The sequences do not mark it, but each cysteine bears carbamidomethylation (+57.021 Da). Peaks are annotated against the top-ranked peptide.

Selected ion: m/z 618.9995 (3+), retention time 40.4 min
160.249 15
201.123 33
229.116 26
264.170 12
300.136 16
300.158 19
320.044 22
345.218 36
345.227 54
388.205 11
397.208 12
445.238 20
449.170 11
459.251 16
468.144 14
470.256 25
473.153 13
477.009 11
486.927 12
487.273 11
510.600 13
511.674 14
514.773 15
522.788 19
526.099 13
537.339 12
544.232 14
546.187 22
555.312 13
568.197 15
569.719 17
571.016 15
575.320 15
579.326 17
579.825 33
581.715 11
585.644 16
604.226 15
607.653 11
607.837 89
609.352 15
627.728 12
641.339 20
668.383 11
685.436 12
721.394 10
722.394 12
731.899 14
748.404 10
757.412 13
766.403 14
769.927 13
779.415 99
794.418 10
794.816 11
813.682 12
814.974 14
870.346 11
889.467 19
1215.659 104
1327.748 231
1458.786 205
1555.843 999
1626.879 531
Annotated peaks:
| m/z | ion |
|---|---|
| 1555.84 | y14 |
| 1626.88 | y15 |
| 1327.75 | y12 |
| 1458.79 | y13 |
| 607.84 | y11(2+) |
| 345.23 | y3 |
| 201.12 | a2 |
| 229.12 | b2 |
| 641.34 | b6 |
| 522.79 | y9(2+) |
| 300.16 | b3 |
| 579.33 | y10(2+) |
| 300.14 | int APM |
| 397.21 | b4 |
| 721.39 | y13-NH3(2+) |
Shortlist:
* DIAPMLGLRPPYGEGIR (99%)
Chemical formula: C83H135N23O23S
Calculated mass: 1853.9822 Da
Error: -3.0 ppm
Explained intensity: 72%
Bonds covered: 8 of 16
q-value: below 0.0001
Measured neutral mass: 1853.977 Da
Residues whose order the peaks leave open: D1-I2, R9-E14, G15-R17

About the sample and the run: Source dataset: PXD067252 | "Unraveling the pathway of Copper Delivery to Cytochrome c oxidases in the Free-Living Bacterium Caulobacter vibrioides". Sample origin: Caulobacter vibrioides NA1000. The sample: strain: NA1000; material: whole cells. The sample was digested using trypsin. Measured on timsTOF Pro.